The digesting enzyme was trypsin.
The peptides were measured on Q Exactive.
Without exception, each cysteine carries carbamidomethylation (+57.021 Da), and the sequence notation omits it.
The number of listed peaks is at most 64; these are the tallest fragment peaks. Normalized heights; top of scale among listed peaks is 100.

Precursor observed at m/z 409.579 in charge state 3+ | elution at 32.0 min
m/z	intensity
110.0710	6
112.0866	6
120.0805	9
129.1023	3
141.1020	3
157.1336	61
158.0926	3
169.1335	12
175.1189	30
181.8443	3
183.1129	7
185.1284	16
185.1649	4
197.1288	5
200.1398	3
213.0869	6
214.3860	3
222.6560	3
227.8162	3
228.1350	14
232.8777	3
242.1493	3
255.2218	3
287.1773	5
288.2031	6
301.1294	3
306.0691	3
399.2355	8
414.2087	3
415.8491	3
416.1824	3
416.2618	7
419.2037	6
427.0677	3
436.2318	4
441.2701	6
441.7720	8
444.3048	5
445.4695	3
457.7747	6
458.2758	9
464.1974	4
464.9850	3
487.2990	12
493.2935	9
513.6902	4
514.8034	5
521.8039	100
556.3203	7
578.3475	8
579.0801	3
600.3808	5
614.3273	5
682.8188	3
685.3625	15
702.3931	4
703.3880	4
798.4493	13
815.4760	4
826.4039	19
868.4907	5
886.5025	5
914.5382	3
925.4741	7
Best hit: ALGAVLEELRR
Estimated confidence: 0.99
Modified residues: none | Elemental formula: C53H95N17O16 | Cleavages seen: 9 of 10 | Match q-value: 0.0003 | Precursor neutral mass: 1225.715 Da | Order not fixed by the main ion series: L9-R10
Fragment matches:
110.0710	6	?
112.0866	6	Imm-R-NH3
120.0805	9	?
129.1023	3	?
141.1020	3	?
157.1336	61	a2+
158.0926	3	y1-NH3+
169.1335	12	?
175.1189	30	y1+
181.8443	3	?
183.1129	7	?
185.1284	16	b2+
185.1649	4	?
197.1288	5	?
200.1398	3	?
213.0869	6	?
214.3860	3	?
222.6560	3	y3++
227.8162	3	?
228.1350	14	int(GAV)
232.8777	3	?
242.1493	3	b3+
255.2218	3	?
287.1773	5	y4++
288.2031	6	?
301.1294	3	?
306.0691	3	?
399.2355	8	y6-H2O++
414.2087	3	?
415.8491	3	?
416.1824	3	?
416.2618	7	?
419.2037	6	?
427.0677	3	?
436.2318	4	?
441.2701	6	?
441.7720	8	?
444.3048	5	y3+
445.4695	3	?
457.7747	6	y7++
458.2758	9	?
464.1974	4	?
464.9850	3	?
487.2990	12	?
493.2935	9	y8++
513.6902	4	?
514.8034	5	?
521.8039	100	y9++
556.3203	7	y4-NH3+
578.3475	8	y10++
579.0801	3	?
600.3808	5	?
614.3273	5	?
682.8188	3	?
685.3625	15	y5-NH3+
702.3931	4	y5+
703.3880	4	?
798.4493	13	y6-NH3+
815.4760	4	y6+
826.4039	19	?
868.4907	5	?
886.5025	5	?
914.5382	3	y7+
925.4741	7	?